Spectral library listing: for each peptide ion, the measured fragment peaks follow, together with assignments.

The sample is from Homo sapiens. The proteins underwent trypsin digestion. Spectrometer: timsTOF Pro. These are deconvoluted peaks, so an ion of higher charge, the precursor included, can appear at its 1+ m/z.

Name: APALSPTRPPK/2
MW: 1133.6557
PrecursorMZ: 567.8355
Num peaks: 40
240.1317 36 b3
282.1431 34
282.1796 81 int(PAL)
322.1864 23
325.2224 112
338.1805 23
341.2147 34 y3
348.2149 47 y6++
355.2089 40 int(PTR)
369.2100 74
389.1822 22
391.7277 45 y7++
408.1975 26
413.2530 28
440.2493 40 b5
442.2395 79 int(SPTR)
475.2822 27 y9-NH3++
490.3033 42
491.3095 43
502.3295 32
523.3196 22 y10-H2O++
541.8143 23
555.3237 22
626.3629 36
645.3121 78
654.3594 47
677.4009 40 y6-H2O
695.4209 984 y6
705.4267 71
782.4542 999 y7
794.4420 47 b8
839.4698 30
895.5379 361 y8
948.5574 24 y9-H2O
966.5764 469 y9
977.5643 25
1009.5026 41
1063.6287 434 y10
1117.6597 72
1134.6689 362 p
How sure: very high, 99%

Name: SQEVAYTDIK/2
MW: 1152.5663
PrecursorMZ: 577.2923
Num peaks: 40
216.0942 84 b2
260.1952 159 y2
309.1586 107
337.1571 65
345.1382 558 b3
380.1458 95 int(YTD)
395.1898 89
399.1879 97
404.1954 490
417.2140 71
441.2095 83
476.2697 142 y4
503.2662 159
522.2673 60
536.2734 61
540.2812 241
550.2512 84
569.2740 98
574.3045 159
611.3489 64
635.3393 135
639.3361 601 y5
645.3303 104
653.3633 111
661.2893 56 b6-NH3
679.2966 60
702.3633 215
710.3747 809 y6
789.3961 348
809.4458 543 y7
820.3698 68
846.3877 131
886.4448 357
920.4790 108 y8-H2O
938.4859 979 y8
943.4709 999
1042.5424 136
1048.5227 69 y9-H2O
1049.5243 108 y9-NH3
1155.6007 72
How sure: very high, 99%

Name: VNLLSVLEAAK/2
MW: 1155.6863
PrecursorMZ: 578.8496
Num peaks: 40
214.1152 84 b2
244.8904 61
268.1685 43
282.1777 115
289.1828 55 y3
324.1754 28
327.2030 67 b3
341.2149 39
371.2345 54
373.7953 32
396.2259 28
411.2230 48
418.2281 78 y4
429.2369 41 int(SVLE)
449.3082 27
472.2440 37
482.2583 86
495.2880 29
497.2985 46
500.2690 152
520.7983 42 y10-NH3++
525.3064 30
531.3134 248 y5
546.3235 26
570.3362 46 p-NH3++
571.3008 32
584.3433 65
586.3198 33
596.3530 28
630.3824 42 y6
631.3893 43
689.3888 25
717.4141 999 y7
830.4982 594 y8
943.5853 468 y9
948.9440 34
975.4045 68
997.0478 60
1008.1521 43
1057.6323 69 y10
How sure: very high, 99%